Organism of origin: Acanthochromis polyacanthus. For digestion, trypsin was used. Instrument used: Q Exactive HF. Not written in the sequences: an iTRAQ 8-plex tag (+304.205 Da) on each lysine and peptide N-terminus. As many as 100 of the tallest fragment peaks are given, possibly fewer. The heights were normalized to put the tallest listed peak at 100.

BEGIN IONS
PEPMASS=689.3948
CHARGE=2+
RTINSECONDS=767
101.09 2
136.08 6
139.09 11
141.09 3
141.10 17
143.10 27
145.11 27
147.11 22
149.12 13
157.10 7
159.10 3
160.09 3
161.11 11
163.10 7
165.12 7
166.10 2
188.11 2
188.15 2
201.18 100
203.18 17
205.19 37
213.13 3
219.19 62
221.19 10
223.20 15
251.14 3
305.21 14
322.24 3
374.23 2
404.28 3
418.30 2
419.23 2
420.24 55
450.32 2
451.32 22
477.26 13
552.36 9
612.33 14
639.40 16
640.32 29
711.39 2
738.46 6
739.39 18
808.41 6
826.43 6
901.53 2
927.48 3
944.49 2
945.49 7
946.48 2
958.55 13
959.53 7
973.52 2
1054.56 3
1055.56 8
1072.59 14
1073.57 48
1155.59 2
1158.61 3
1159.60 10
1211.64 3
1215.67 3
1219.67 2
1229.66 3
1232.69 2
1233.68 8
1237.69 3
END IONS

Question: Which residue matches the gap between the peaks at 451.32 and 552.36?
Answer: Spacing 101.04 -> threonine (T), residue mass 101.05.

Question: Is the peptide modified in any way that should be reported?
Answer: Modifications to report: none.

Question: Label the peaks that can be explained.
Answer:
451.32	y1 +K
552.36	y2 +T
639.40	y3 +S
738.46	y4 +V
901.53	y5 +Y
958.55	y6 +G
420.24	b1 +D
477.26	b2 +G
640.32	b3 +Y
739.39	b4 +V
826.43	b5 +S
927.48	b6 +T
808.41	b5-H2O
612.33	a3
136.08	imm(Y)
305.21	whole tag

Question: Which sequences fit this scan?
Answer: DGYVSTK
Est. probability: 0.99

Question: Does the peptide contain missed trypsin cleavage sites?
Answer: The peptide contains none.

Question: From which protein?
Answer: Coronin (A0A3Q1F4F1), residues 393 to 399.

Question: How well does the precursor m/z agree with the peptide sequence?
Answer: theoretical_mz=689.3953; error=-0.8 ppm.